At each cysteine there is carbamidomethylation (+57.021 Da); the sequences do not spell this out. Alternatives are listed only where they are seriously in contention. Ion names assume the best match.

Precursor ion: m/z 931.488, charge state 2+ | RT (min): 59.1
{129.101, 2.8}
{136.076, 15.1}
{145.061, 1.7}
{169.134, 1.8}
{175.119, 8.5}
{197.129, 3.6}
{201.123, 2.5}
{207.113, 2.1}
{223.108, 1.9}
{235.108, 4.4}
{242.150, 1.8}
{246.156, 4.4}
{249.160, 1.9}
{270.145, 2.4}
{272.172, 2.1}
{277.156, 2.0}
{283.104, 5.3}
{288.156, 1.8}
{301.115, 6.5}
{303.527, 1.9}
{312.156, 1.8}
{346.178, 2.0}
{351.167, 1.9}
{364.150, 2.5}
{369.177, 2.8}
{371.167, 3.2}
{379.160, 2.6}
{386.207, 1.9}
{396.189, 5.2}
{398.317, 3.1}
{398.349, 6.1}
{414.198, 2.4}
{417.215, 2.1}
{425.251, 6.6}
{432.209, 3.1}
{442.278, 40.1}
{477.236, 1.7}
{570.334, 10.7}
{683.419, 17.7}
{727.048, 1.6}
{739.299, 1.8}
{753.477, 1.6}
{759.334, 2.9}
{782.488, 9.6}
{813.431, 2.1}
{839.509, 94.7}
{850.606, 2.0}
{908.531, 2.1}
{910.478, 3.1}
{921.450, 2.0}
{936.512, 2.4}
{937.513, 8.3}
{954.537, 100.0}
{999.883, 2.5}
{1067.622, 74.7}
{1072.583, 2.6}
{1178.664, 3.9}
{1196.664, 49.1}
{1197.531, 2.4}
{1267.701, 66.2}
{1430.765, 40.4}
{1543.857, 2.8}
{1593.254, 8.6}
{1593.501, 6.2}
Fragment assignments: 175.119 is y1; 246.156 is y2; 442.278 is y4; 570.334 is y5; 683.419 is y6; 782.488 is y7; 839.509 is y8; 954.537 is y9; 1067.622 is y10; 1196.664 is y11; 1267.701 is y12; 1430.765 is y13; 1543.857 is y14; 145.061 is b2; 432.209 is b5; 425.251 is y4-NH3; 937.513 is y9-NH3; 1178.664 is y11-H2O; 301.115 is b4-H2O; 414.198 is b5-H2O; 169.134 is internal-PV-CO; 197.129 is internal-PV; 201.123 is internal-SL; 207.113 is internal-YA-CO; 235.108 is internal-YA; 242.150 is internal-LQ; 249.160 is internal-LY-CO; 270.145 is internal-SSL-H2O; 277.156 is internal-LY; 288.156 is internal-SSL; 364.150 is internal-YAE; 477.236 is internal-LYAE; 136.076 is immonium Y
Proposed sequence: GSSSLYAELN(deam)GVLQPVAR
Match confidence: 99%
Elemental formula: C81H132N22O28 | Protein: Translocon-associated protein subunit delta (G4VHM6) | Order not shown by the fragments: G1-S2, P15-V16

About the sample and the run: The material is from Schistosoma mansoni. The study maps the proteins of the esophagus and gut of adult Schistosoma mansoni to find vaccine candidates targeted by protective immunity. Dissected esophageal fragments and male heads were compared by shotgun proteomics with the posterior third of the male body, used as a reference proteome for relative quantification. Protease for the digest: trypsin.